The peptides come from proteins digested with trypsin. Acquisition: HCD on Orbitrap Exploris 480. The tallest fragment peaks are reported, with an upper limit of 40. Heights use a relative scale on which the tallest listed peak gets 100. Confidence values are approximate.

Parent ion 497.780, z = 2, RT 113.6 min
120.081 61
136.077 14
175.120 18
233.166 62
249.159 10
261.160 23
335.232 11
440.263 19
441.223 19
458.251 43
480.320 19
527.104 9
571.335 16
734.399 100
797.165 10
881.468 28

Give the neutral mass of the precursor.
The calculation (m/z − 1.00728) × 2 returns 993.545 Da.

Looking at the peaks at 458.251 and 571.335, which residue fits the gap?
Difference 113.084, in line with leucine or isoleucine (L/I) (residue mass 113.084).

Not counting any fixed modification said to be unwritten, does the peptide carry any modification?
No reportable modification.

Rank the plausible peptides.
LFYIPWR
Estimated confidence: 0.99
Close rivals: none

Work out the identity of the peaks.
* 734.40 = y5
* 233.17 = a2
* 120.08 = imm. F
* 458.25 = y3
* 881.47 = y6
* 261.16 = b2
* 441.22 = y3-NH3
* 175.12 = y1
* 571.34 = y4
* 136.08 = imm. Y

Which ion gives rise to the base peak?
mz=734.399; ion=y5; description=the last 5 residues (YIPWR), charge 1+

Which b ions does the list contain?
b2.

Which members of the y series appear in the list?
y1, y3, y4, y5 and y6.

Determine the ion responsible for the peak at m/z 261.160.
m/z 261.160 is due to b2, that is, the first 2 residues (LF), charge 1+.